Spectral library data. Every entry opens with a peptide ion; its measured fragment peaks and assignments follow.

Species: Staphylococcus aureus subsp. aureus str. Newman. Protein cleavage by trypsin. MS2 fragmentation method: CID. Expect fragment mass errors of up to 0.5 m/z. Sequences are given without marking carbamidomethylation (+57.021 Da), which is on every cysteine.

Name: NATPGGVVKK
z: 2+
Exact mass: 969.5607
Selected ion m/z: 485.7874
158.02 / 29 [a2]
169.07 / 57 [b2-NH3]
186.10 / 146 [b2]
225.12 / 22
253.14 / 14
259.08 / 29 [a3]
269.13 / 31 [b3-H2O]
270.11 / 41 [b3-NH3]
275.22 / 16
287.07 / 115 [b3]
342.69 / 27 [y7^2]
358.24 / 19
371.22 / 13
375.46 / 11
384.31 / 112 [b4]
393.22 / 178 [y8^2]
393.84 / 58
402.96 / 10
410.38 / 11
411.83 / 15
419.92 / 36
426.91 / 43
428.98 / 37 [y9^2]
433.76 / 27
442.15 / 13
446.32 / 19
451.32 / 14
454.62 / 36
455.51 / 23
459.41 / 42
463.52 / 56
464.29 / 23
467.60 / 18
468.37 / 124
471.10 / 11
473.77 / 14
476.96 / 964 [parent-H2O^2]
477.76 / 88
538.36 / 25
597.14 / 12
666.54 / 19
678.45 / 13
684.47 / 999 [y7]
685.44 / 190 [y7+i]
694.51 / 10
696.44 / 15 [b8]
785.53 / 167 [y8]
786.54 / 45 [y8+i]
806.48 / 10
842.55 / 15
//
Probability: 0.99

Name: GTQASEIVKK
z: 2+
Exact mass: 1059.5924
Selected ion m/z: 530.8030
212.19 / 17
228.13 / 22
240.15 / 16
244.20 / 16
257.23 / 21 [y2-H2O]
258.12 / 17
269.16 / 52 [b3-H2O]
270.16 / 18
275.23 / 92 [y2]
280.04 / 60
287.15 / 30 [b3]
305.15 / 26
330.23 / 20 [a4]
340.18 / 43 [b4-H2O]
356.06 / 25
358.20 / 72 [b4]
374.31 / 39 [y3]
381.27 / 17
384.36 / 18
410.19 / 19
429.26 / 26
433.96 / 56
435.00 / 18
440.20 / 17
443.01 / 599 [y8-H2O^2]
443.80 / 104
445.07 / 38
449.21 / 29
451.89 / 257 [y8^2]
454.94 / 46
456.27 / 18
457.65 / 23
460.95 / 131
466.35 / 37
468.44 / 21
470.72 / 18
471.79 / 30
472.58 / 18
475.98 / 17
485.24 / 19
487.48 / 112 [y4]
491.21 / 120
491.82 / 25
492.50 / 24
493.53 / 17
494.89 / 45
495.97 / 38
498.27 / 26
499.48 / 53
500.38 / 67
502.36 / 82 [y9^2]
503.45 / 16
504.43 / 77
507.57 / 18
508.82 / 108
512.64 / 236
513.35 / 326
514.29 / 23
515.92 / 23
519.07 / 33
521.67 / 999 [parent-H2O^2]
522.33 / 373
524.29 / 28
539.29 / 22
556.26 / 35 [b6-H2O]
557.37 / 16 [b6-H2O+i]
574.26 / 35 [b6]
587.69 / 20
598.55 / 20
616.38 / 88 [y5]
617.45 / 17 [y5+i]
655.43 / 17
661.31 / 16
669.43 / 58 [b7-H2O]
685.42 / 16
686.22 / 16
687.36 / 49 [b7]
703.44 / 398 [y6]
704.51 / 111 [y6+i]
707.42 / 20
709.05 / 23
731.55 / 36
732.55 / 26
750.47 / 26
751.38 / 25
756.53 / 36 [y7-H2O]
768.39 / 95 [b8-H2O]
769.46 / 26
774.49 / 523 [y7]
775.50 / 138 [y7+i]
786.40 / 95 [b8]
787.48 / 33 [b8+i]
860.45 / 31
885.64 / 76
902.64 / 124 [y8]
903.58 / 66 [y8+i]
913.48 / 17
914.59 / 27 [b9]
931.63 / 26
932.68 / 28
//
Probability: 0.99

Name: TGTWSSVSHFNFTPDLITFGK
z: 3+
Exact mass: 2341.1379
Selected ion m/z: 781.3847
445.84 / 246 [y8^2]
452.36 / 53 [y4]
496.31 / 75
515.52 / 53
593.95 / 136 [b11-H2O^2]
603.10 / 62
638.95 / 67
645.33 / 72
646.10 / 82
649.35 / 48
650.36 / 62
653.67 / 67
667.57 / 177
676.67 / 99 [b12^2]
678.53 / 67 [y6]
683.79 / 50
695.17 / 71
696.13 / 53
697.13 / 74
700.19 / 82
701.15 / 70
704.16 / 92
705.18 / 83
709.00 / 250
710.09 / 62
711.13 / 60
713.04 / 51
715.34 / 95
716.86 / 187
718.09 / 490 [b13-H2O^2]
719.15 / 89
723.01 / 999
726.82 / 134 [b13^2]
727.48 / 138
728.86 / 109 [y19^3]
730.21 / 56
735.73 / 45
746.73 / 90
756.28 / 51
759.59 / 52
761.06 / 165
763.63 / 215
764.56 / 73
766.36 / 67
769.53 / 466
770.30 / 75
772.24 / 85
797.47 / 53
803.15 / 97
812.39 / 129 [y14^2]
813.26 / 79
831.46 / 64
838.45 / 213
839.10 / 62
862.21 / 60
868.52 / 51
890.51 / 714 [y8]
891.58 / 227 [y8+i]
895.33 / 118
905.73 / 222 [y16^2]
912.57 / 67
913.56 / 57
923.75 / 497
926.50 / 87
936.97 / 48
939.99 / 46
940.72 / 80
949.25 / 742 [y17^2]
950.05 / 50
960.62 / 79
961.57 / 95
962.58 / 65
980.30 / 206
991.56 / 166 [y9]
992.57 / 107 [y9+i]
1008.84 / 105
1025.72 / 52
1026.95 / 61
1029.39 / 130
1030.29 / 61
1033.34 / 92
1034.10 / 50
1042.35 / 579 [y18^2]
1043.13 / 74
1062.76 / 47
1065.79 / 309
1073.62 / 50
1078.95 / 120
1092.41 / 61
1093.23 / 64
1098.62 / 88 [b20^2]
1099.46 / 68
1138.80 / 84 [y10]
1139.70 / 76 [y10+i]
1186.63 / 54
1204.63 / 46 [b11]
1216.59 / 69
1217.73 / 45
1252.83 / 49
1272.83 / 51
//
Probability: 0.99

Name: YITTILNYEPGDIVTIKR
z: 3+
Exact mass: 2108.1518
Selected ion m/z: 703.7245
249.21 / 70 [a2]
259.09 / 14
277.07 / 46 [b2]
278.17 / 14
346.16 / 20
359.21 / 15
371.31 / 21
378.27 / 15
399.23 / 32 [y3-NH3]
407.16 / 14
417.24 / 25
427.14 / 37
443.24 / 21
445.15 / 55
446.26 / 13
461.26 / 26 [b4-H2O]
474.32 / 17
479.34 / 15
499.87 / 76 [y9^2]
517.42 / 19
530.18 / 15
544.50 / 13
555.47 / 36
556.31 / 38
557.27 / 15
558.29 / 32
564.24 / 45
565.00 / 17
574.33 / 75 [b5-H2O]
575.44 / 21 [b5-H2O+i]
588.34 / 31
589.33 / 27
591.30 / 22
592.35 / 45 [b5]
605.69 / 32
612.00 / 56
616.49 / 15
629.35 / 16
630.57 / 19
637.87 / 16
643.59 / 23
646.08 / 52 [y11^2]
653.99 / 16
660.37 / 14
668.48 / 15
669.49 / 34
670.35 / 16
671.53 / 17
674.42 / 18
675.47 / 23
677.59 / 15
679.74 / 13
683.51 / 20
685.54 / 52
686.64 / 38
687.50 / 38
688.59 / 42
689.58 / 18
691.94 / 187
692.75 / 17
694.37 / 30
695.05 / 28
717.33 / 16
729.61 / 26 [y6]
737.46 / 16
738.43 / 13
759.66 / 667 [y13^2]
760.54 / 13
800.50 / 16
801.61 / 17
803.69 / 23
808.03 / 18
816.13 / 155 [y14^2]
829.54 / 13
830.49 / 64
831.48 / 48
851.64 / 25
855.44 / 35
856.24 / 32
858.30 / 48
866.70 / 194 [y15^2]
889.27 / 14
896.27 / 17
899.21 / 18
908.20 / 30
909.00 / 13
917.27 / 999 [y16^2]
918.07 / 26
943.60 / 104
944.58 / 68
945.50 / 23
949.56 / 13
981.22 / 20
982.41 / 15
998.58 / 78 [y9]
999.60 / 26 [y9+i]
1129.73 / 20
1130.70 / 17
1143.56 / 13
1162.58 / 23
//
Probability: 0.99

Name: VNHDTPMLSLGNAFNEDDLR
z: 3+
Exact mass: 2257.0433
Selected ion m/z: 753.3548
232.19 / 131
288.15 / 112 [y2]
458.33 / 192
524.39 / 120
545.94 / 139
553.15 / 170
561.85 / 168
583.47 / 174 [b11^2]
605.42 / 146
621.46 / 181
623.65 / 116
631.63 / 103
632.41 / 102
640.39 / 216 [b12^2]
646.83 / 126
653.75 / 111
664.42 / 127 [b6]
665.35 / 141
667.06 / 257
671.54 / 162
672.47 / 159
675.93 / 845 [y12^2 or b13^2]
680.26 / 180
681.23 / 123
691.25 / 243
692.29 / 143
700.64 / 111
701.52 / 191
706.59 / 160
708.54 / 112
714.67 / 155
715.55 / 237
719.16 / 130
720.28 / 105
723.20 / 147
725.41 / 252
731.02 / 121
732.19 / 268
733.15 / 151
734.42 / 215
735.54 / 490
736.49 / 313
738.47 / 134
740.60 / 201
741.59 / 464
742.38 / 154
743.81 / 216
744.64 / 252
761.48 / 267 [y6]
780.25 / 145
788.86 / 127
817.51 / 106
819.56 / 198
824.61 / 342
827.58 / 133
828.46 / 108
835.46 / 115
837.73 / 144
838.61 / 130
870.87 / 145
873.93 / 143
875.67 / 129
876.62 / 133
877.59 / 108
890.62 / 102
891.53 / 105 [b8-NH3 or y7-NH3]
892.56 / 112
894.53 / 175
897.43 / 152
900.99 / 380
908.51 / 999 [y7 or b8]
921.31 / 177
926.44 / 123
928.55 / 230 [b17^2]
929.71 / 606
930.57 / 243
932.64 / 155
968.57 / 183
973.98 / 110
976.76 / 120
977.57 / 286
978.65 / 154
979.56 / 209 [y8]
985.33 / 123
986.21 / 263 [b18^2]
1004.01 / 442
1004.75 / 248
1012.98 / 660
1013.75 / 311
1031.83 / 130
1032.70 / 147
1033.78 / 138
1036.74 / 123
1041.84 / 119
1042.60 / 182 [b19^2]
1076.70 / 143
1077.71 / 160
1093.65 / 189 [y9]
1133.64 / 197
1150.61 / 293 [y10]
//
Probability: 0.99